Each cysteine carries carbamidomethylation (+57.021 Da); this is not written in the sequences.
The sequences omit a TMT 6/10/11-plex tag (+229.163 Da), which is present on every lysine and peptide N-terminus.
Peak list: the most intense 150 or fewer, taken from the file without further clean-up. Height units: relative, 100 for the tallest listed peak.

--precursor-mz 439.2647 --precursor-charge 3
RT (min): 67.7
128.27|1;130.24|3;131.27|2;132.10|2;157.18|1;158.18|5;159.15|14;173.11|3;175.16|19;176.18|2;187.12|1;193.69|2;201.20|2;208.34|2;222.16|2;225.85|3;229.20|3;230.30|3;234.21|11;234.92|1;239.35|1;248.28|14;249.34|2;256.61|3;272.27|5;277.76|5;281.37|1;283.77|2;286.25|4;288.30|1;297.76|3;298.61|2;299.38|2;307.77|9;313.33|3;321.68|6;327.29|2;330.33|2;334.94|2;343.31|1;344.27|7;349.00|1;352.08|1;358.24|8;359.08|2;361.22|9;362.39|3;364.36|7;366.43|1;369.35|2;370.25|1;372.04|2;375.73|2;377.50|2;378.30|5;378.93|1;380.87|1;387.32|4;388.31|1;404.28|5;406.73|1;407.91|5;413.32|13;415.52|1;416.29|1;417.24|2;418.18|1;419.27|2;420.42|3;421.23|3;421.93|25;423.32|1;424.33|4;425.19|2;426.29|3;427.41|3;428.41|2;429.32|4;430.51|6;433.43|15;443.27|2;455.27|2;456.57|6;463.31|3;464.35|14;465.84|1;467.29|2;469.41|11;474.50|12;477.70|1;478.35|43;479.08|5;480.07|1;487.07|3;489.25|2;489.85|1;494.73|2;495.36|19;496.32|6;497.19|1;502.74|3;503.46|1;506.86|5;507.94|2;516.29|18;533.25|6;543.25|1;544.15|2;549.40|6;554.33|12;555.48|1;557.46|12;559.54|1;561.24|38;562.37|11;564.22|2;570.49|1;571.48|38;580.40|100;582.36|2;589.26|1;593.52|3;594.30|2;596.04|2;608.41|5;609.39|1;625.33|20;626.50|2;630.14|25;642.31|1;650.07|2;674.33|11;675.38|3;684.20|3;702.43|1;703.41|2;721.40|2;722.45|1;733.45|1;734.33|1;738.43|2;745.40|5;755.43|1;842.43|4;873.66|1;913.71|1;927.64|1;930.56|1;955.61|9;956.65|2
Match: RGQALSLWR (almost certain)
Chemical formula: C56[13C]4H99N18[15N]O14; Theoretical neutral mass: 1314.7723 Da; Precursor mass error: -0.1 ppm; Explained intensity: 35%; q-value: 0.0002; Taxon: Paratrimastix pyriformis; Precursor neutral mass: 1314.772 Da
Labelled peaks: y1 at 175.16, y2 at 361.22, y3 at 474.50, y4 at 561.24, y5 at 674.33, y6 at 745.40, b5++ at 378.30, b6 at 842.43, b6++ at 421.93, b7 at 955.61, b7++ at 478.35, b3-NH3 at 554.33, b7-H2O++ at 469.41, b8++ or b3 at 571.48, prec-H2O+++ at 433.43, immonium W at 159.15, y2 isotope at 362.39, b3-NH3 isotope at 555.48, y4 isotope at 562.37, y5 isotope at 675.38, b7 isotope at 956.65

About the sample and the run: The sample was sourced from Paratrimastix pyriformis. Protein cleavage by trypsin. Instrument used: Orbitrap Fusion. Fragmentation used: CID. Fragment m/z values are accurate only to about 0.5.